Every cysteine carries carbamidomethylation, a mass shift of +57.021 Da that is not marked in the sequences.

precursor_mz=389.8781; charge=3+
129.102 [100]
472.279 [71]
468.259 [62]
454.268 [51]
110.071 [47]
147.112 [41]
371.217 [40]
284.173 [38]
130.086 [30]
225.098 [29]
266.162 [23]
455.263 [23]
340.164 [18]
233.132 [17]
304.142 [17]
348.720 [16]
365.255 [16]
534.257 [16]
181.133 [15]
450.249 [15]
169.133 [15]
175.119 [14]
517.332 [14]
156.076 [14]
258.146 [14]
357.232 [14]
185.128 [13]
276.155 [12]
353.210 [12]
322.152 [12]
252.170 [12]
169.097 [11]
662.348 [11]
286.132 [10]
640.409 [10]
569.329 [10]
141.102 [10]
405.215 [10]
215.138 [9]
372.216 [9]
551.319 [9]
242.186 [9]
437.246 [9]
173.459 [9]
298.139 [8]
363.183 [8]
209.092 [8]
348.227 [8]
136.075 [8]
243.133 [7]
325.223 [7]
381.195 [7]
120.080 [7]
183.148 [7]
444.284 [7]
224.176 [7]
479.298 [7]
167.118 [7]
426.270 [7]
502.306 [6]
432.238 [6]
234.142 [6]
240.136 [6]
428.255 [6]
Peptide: KLETPMPSHK [0.99]
Calculated mass: 1166.6118 Da
Mass error: +0.6 ppm
Share of listed intensity explained: 52%
Backbone bonds with an ion: 6 of 9
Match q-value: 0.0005
Protein match: Acetate kinase (ackA, Q8RED7)
Taxon: Fusobacterium nucleatum
Order not shown by the fragments: K1-L2, E3-T4, P7-S8
Labelled peaks:
- 147.112: y1
- 284.173: y2
- 468.259: y4
- 242.186: b2
- 472.279: b4
- 569.329: b5
- 129.102: y1-H2O
- 130.086: y1-NH3
- 266.162: y2-H2O
- 450.249: y4-H2O
- 340.164: y6-NH3++
- 224.176: b2-H2O
- 454.268: b4-H2O
- 551.319: b5-H2O
- 444.284: a4
- 304.142: internal-PSH-H2O
- 322.152: internal-PSH
- 110.071: H immonium

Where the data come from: Source species: Fusobacterium nucleatum subsp. nucleatum ATCC 23726. Proteolysis was carried out with trypsin. Instrument = Orbitrap Fusion; fragmentation = HCD.